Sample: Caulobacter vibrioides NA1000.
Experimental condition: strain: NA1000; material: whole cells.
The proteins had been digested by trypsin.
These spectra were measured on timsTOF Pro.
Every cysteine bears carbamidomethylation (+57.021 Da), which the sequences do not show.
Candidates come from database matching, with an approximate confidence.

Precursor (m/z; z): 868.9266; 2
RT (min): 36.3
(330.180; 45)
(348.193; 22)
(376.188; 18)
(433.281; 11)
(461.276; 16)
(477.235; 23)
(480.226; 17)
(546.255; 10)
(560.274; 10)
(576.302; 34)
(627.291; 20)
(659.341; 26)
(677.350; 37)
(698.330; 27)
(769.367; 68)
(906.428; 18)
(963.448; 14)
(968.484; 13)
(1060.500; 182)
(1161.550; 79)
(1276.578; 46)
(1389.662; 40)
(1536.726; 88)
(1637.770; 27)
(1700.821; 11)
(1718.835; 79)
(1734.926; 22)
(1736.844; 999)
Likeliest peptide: VTFLDTPGHAAFSSMR
Certainty: fair
Other candidates: VTFLDTPGHAAFSAM[+15.9949]R [speculative]
More than one sequence is compatible with the scan.
Neutral mass: 1735.839 Da
Labelled peaks (top candidate): 330.180 b3-H2O; 348.193 b3; 376.188 int(FLD); 433.281 a4; 461.276 b4; 477.235 int(TFLD); 480.226 y4; 576.302 b5; 627.291 y5; 659.341 b6-H2O; 677.350 b6; 698.330 y6; 769.367 y7; 906.428 y8; 963.448 y9; 968.484 b9; 1060.500 y10; 1161.550 y11; 1276.578 y12; 1389.662 y13; 1536.726 y14; 1637.770 y15; 1736.844 parent